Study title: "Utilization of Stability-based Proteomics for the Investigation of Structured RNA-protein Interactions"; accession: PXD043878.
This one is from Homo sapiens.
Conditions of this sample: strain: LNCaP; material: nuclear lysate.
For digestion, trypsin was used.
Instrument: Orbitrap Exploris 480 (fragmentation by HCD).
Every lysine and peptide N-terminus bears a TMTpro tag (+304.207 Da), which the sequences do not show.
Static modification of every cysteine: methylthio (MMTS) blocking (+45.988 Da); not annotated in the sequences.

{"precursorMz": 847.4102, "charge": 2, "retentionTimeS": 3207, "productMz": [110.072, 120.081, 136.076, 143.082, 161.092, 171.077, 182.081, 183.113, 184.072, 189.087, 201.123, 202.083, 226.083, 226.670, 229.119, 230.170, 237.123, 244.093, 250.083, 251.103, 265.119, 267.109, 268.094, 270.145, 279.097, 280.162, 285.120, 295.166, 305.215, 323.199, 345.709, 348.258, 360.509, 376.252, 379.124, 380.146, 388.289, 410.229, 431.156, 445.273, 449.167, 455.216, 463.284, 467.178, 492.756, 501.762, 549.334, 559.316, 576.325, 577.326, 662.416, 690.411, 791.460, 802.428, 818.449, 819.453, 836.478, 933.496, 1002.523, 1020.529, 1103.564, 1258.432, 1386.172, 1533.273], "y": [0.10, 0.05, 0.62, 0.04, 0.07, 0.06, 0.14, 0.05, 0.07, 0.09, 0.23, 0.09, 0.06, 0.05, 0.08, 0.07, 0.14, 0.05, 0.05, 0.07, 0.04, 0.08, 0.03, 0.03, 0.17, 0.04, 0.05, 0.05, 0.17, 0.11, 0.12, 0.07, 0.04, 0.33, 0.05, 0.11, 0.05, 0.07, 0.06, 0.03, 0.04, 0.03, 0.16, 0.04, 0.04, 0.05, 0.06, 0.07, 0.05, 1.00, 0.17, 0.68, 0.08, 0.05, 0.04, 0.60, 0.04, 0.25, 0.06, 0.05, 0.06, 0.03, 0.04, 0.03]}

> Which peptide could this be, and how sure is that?
ASNLENSTYDLY [firm]

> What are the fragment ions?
[(182.081, "y1"), (295.166, "y2"), (376.252, "b1"), (463.284, "b2"), (577.326, "b3"), (690.411, "b4"), (819.453, "b5"), (933.496, "b6"), (1020.529, "b7"), (445.273, "b2-H2O"), (559.316, "b3-H2O"), (802.428, "b5-NH3"), (1002.523, "b7-H2O"), (1103.564, "b8-H2O"), (348.258, "a1"), (549.334, "a3"), (662.416, "a4"), (791.460, "a5"), (161.092, "int. ST-CO"), (171.077, "int. ST-H2O"), (184.072, "int. SN-H2O"), (189.087, "int. ST"), (201.123, "int. DL-CO"), (202.083, "int. SN"), (226.083, "int. EN-H2O"), (229.119, "int. DL"), (237.123, "int. TY-CO"), (244.093, "int. EN"), (251.103, "int. YD-CO"), (265.119, "int. TY"), (279.097, "int. YD"), (380.146, "int. TYD"), (467.178, "int. STYD"), (136.076, "Y immonium"), (305.215, "cleaved tag")]

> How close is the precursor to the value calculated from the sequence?
The error is -6.4 ppm, given a calculated m/z of 847.4156.